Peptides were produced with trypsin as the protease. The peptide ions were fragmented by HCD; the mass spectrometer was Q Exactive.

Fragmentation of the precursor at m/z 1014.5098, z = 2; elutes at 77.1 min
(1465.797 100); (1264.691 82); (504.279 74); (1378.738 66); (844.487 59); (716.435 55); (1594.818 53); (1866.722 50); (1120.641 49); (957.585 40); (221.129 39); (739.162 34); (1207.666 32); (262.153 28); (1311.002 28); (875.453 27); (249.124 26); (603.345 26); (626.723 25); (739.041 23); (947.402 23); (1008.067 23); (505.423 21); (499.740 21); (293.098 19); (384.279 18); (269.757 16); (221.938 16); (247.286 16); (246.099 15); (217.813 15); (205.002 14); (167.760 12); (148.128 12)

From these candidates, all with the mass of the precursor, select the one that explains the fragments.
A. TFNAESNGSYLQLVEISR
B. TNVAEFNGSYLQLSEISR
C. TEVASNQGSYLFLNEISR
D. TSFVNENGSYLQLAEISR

TFNAESNGSYLQLVEISR, labeled A. Per candidate, the matched b and y ions number 12 for A, 2 for B, 2 for C and 2 for D.

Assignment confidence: 99%
Labelled peaks:
m/z 221.129: a2
m/z 249.124: b2
m/z 262.153: y2
m/z 504.279: y4
m/z 603.345: y5
m/z 716.435: y6
m/z 844.487: y7
m/z 957.585: y8
m/z 1120.641: y9
m/z 1207.666: y10
m/z 1264.691: y11
m/z 1378.738: y12
m/z 1594.818: y14